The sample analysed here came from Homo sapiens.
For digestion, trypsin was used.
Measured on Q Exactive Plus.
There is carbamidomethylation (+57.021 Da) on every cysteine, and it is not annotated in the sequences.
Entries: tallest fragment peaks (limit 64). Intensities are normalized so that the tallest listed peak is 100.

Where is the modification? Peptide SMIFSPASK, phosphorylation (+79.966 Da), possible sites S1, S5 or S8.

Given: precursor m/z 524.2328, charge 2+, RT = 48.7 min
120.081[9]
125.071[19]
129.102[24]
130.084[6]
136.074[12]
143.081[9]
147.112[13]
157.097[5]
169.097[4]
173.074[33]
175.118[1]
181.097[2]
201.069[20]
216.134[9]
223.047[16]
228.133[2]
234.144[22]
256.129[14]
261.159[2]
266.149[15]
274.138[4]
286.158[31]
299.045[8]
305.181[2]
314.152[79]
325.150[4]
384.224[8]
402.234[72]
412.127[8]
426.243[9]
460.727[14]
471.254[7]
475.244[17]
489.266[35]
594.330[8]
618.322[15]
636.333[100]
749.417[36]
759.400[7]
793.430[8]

The modified site is S1, giving S(ph)MIFSPASK. On the basis of y(5) at 489.266, y(6) at 636.333 and y(7) at 749.417, the site that fits is S1, not S5. The signal assigned to y(4) at 402.234, y(6) at 636.333 and y(7) at 749.417 is compatible with S1 and not with S8.

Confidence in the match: very high
Peak annotations:
  120.081 imm(F)
  129.102 y(1)-H2O
  130.084 y(1)-NH3
  147.112 y(1)
  169.097 internal-PA
  201.069 b(2)-H3PO4
  216.134 y(2)-H2O
  234.144 y(2)
  256.129 internal-SPA
  261.159 internal-IF
  299.045 b(2)
  305.181 y(3)
  314.152 b(3)-H3PO4
  384.224 y(4)-H2O
  402.234 y(4)
  412.127 b(3)
  471.254 y(5)-H2O
  475.244 parent-H3PO4^2
  489.266 y(5)
  618.322 y(6)-H2O
  636.333 y(6)
  749.417 y(7)